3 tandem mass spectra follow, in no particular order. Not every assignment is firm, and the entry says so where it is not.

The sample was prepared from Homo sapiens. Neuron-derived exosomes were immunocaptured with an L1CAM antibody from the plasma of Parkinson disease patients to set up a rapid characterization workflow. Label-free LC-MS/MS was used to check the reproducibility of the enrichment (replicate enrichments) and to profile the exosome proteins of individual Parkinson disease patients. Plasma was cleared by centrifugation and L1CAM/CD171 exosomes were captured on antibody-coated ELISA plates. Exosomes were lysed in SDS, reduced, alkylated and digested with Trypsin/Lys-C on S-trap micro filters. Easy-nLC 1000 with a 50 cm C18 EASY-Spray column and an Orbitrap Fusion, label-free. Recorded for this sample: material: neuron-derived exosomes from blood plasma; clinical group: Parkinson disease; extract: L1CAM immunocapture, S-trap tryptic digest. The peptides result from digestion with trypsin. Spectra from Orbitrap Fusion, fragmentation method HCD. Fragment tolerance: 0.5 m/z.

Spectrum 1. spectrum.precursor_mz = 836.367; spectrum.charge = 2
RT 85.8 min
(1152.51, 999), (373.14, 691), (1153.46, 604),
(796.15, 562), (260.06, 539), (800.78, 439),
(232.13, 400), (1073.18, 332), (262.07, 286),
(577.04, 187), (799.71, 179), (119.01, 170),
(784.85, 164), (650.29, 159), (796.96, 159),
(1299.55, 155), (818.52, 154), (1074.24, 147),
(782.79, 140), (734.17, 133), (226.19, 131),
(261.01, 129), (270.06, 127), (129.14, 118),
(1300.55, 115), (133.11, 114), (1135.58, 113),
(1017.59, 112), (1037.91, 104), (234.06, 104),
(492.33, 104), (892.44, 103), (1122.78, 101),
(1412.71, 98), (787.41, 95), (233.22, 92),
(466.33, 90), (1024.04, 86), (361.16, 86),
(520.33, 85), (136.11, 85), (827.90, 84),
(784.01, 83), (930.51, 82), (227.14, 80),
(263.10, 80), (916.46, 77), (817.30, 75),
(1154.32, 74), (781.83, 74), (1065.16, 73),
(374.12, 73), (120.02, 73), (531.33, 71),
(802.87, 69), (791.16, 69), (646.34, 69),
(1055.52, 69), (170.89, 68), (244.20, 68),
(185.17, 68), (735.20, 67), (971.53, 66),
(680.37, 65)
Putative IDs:
* C[+57.0215]VLFPYGGC[+57.0215]QGN[+0.9840]GNK (prob. 55%)
* C[+57.0215]VLFPYGGC[+57.0215]QGNGN[+0.9840]K (prob. 25%)
* C[+57.0215]VLFPYGGC[+57.0215]Q[+0.9840]GNGNK (prob. 10%)
Observed mass: 1670.719 Da
Labelled peaks (first sequence):
129.14 → y1-H2O
133.11 → a1
136.11 → Imm-Y
232.13 → a2
244.20 → y2-NH3
260.06 → b2
373.14 → b3
374.12 → b3 13C
492.33 → a4
520.33 → b4
577.04 → y11++
650.29 → y12++
817.30 → y8-H2O
892.44 → y9
1055.52 → y10
1152.51 → y11
1153.46 → y11 13C
1299.55 → y12
1300.55 → y12 13C
1412.71 → y13

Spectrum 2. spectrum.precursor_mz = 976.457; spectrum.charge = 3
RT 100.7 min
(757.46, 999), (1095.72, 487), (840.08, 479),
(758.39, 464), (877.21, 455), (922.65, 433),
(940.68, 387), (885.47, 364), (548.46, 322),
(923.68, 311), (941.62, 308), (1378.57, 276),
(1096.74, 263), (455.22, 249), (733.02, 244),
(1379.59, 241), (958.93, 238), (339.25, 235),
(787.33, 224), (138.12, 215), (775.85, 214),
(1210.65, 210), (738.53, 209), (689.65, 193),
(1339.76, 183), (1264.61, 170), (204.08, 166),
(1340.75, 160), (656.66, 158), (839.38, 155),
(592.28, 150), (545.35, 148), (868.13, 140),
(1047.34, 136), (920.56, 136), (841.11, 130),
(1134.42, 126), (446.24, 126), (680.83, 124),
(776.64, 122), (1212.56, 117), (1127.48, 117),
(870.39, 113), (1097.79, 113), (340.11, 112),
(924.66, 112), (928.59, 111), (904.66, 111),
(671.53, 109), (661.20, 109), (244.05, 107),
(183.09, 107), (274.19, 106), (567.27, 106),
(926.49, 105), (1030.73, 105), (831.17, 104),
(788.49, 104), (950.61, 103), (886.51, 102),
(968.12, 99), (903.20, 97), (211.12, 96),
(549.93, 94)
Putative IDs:
* SSTAEHSSPYSEDPIEDPLQPDVTGIR (prob. 90%)
Molecular formula: C124H191N33O49
Cleavages seen: 11 of 26
Observed mass: 2926.349 Da
Termini: one end was not made by the enzyme
Labelled peaks:
446.24 → y4
545.35 → y5
548.46 → y10++
680.83 → b13-H2O++
738.53 → b14++
757.46 → y7
758.39 → y7 13C
775.85 → y14++
787.33 → b8
788.49 → b8 13C
885.47 → y8
886.51 → y8 13C
940.68 → y17++
1047.34 → b10
1095.72 → y10
1096.74 → y10 13C
1134.42 → b11 or b21++
1210.65 → y11
1339.76 → y12
1340.75 → y12 13C
1378.57 → b13
1379.59 → b13 13C

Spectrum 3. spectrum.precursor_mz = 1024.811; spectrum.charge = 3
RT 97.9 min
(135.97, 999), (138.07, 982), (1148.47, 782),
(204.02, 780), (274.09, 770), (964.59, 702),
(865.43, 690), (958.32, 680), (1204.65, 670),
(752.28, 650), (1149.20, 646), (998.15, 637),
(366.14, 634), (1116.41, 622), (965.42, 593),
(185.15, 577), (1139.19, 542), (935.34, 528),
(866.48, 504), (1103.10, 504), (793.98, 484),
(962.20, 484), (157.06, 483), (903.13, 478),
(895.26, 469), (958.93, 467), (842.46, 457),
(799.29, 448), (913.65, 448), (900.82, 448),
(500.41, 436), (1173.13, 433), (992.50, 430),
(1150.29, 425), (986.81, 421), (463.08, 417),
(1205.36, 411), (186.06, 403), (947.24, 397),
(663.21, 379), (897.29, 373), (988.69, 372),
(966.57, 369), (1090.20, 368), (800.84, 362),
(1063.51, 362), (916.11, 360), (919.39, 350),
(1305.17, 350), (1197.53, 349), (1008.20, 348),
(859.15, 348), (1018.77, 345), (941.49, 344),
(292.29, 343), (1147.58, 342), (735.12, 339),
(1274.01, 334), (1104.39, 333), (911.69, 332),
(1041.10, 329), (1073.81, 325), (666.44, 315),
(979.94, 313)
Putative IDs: unassigned
Observed mass: 3071.411 Da